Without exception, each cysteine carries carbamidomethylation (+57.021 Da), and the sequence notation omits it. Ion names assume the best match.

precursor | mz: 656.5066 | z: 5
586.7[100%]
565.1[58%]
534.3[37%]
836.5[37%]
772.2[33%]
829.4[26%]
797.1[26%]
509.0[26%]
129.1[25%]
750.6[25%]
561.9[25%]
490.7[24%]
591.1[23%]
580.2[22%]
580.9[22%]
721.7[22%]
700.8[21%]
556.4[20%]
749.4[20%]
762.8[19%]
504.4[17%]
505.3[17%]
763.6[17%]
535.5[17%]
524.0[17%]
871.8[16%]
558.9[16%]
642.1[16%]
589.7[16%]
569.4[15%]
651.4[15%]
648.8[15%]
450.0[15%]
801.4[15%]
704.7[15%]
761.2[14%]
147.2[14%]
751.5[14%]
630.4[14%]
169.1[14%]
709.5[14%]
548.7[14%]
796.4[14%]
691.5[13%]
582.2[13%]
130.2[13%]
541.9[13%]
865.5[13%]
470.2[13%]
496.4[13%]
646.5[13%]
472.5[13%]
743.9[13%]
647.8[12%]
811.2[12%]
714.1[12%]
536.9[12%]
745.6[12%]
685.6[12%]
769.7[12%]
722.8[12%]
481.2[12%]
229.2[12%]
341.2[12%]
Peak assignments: none made
Sequence: no reliable match
Observed mass: 3277.497 Da

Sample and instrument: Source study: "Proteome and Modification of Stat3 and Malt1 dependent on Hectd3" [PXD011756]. In terms of species, the sample is from Homo sapiens. Experimental condition: strain: HEK293T; material: cells; treatment: Xpress-Hectd3 co-transfection; bait: Flag-Stat3 with HA-ubiquitin; extract: anti-Flag immunoprecipitation. Digest: trypsin. Precursors were fragmented using HCD; instrument: LTQ FT. The fragment scans are low resolution (about ±0.5 m/z).